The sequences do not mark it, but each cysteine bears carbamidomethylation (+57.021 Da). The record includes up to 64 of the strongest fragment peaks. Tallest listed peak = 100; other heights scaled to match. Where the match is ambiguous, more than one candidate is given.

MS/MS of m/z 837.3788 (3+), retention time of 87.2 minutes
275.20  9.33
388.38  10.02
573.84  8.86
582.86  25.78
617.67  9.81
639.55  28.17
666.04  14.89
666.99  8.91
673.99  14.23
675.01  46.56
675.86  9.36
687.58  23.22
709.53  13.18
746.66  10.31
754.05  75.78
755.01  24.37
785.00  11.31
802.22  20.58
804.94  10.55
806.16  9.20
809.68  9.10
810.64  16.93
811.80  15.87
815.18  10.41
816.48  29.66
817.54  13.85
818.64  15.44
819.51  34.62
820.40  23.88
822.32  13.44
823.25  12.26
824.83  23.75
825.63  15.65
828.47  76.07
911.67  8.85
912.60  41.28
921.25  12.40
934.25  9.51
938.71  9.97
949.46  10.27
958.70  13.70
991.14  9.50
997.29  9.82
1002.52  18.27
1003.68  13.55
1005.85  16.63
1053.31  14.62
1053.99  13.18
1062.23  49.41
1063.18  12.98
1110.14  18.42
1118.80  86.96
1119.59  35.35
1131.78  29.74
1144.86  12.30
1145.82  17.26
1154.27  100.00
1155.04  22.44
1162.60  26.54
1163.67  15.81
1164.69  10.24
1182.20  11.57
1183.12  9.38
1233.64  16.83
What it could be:
* MFNEHGM(ox)ETALACWEWLLAGK - 55%
* M(ox)FNEHGMETALACWEWLLAGK - 45%
Localization is not certain.
Neutral mass: 2509.115 Da
Annotated peaks, taking the likeliest candidate:
275.20,y3
388.38,y4
573.84,b10-18^2
582.86,b10^2
617.67,y10^2
639.55,b11^2
673.99,y11^2
675.01,b12^2
687.58,y6
709.53,y12^2
816.48,y7
817.54,y7+i
912.60,b15^2
1002.52,y8
1003.68,y8+i
1062.23,b17^2
1118.80,b18^2
1154.27,b19^2
1162.60,y9
1163.67,y9+i
1233.64,y10

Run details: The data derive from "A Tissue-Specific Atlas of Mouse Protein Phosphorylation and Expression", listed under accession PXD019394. Organism: Mus musculus. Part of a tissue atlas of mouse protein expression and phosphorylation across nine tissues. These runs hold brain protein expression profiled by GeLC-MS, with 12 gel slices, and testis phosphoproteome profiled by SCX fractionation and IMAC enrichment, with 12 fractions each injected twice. Conditions of this sample: run type: fraction series; material: brain; extract: whole proteome, in-gel tryptic digest; fraction: 3. The peptides result from digestion with trypsin. MS2 spectra: CID, acquired on LTQ Orbitrap. Fragment tolerance: 0.5 m/z.